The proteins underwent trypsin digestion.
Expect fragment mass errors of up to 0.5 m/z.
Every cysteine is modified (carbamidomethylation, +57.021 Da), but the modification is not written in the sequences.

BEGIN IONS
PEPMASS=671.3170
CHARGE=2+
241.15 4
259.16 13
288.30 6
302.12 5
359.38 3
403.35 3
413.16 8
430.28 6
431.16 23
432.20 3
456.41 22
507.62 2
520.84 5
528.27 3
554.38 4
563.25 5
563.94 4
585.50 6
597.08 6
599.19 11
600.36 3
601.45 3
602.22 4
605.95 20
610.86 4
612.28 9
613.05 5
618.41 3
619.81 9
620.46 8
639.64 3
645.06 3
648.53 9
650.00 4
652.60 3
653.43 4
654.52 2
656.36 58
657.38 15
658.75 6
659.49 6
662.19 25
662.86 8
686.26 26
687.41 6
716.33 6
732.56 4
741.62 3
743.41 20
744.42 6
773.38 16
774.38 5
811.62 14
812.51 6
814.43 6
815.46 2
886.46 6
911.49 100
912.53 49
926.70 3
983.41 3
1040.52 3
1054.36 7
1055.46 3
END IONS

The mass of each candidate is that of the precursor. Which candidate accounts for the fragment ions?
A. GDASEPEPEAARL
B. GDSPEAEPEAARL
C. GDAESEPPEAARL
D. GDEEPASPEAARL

Choose D, GDEEPASPEAARL.

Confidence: very strong, 99%
Labelled peaks:
288.30: y2
359.38: y3
430.28: y4
656.36: y6
743.41: y7
814.43: y8
911.49: y9
456.41: y9++
1040.52: y10
302.12: b3
431.16: b4
528.27: b5
599.19: b6
686.26: b7
983.41: b10
1054.36: b11
605.95: b12++
413.16: b4-H2O
662.19: prec-H2O++
432.20: b4 isotope
600.36: b6 isotope
657.38: y6 isotope
687.41: b7 isotope
744.42: y7 isotope
815.46: y8 isotope
912.53: y9 isotope
1055.46: b11 isotope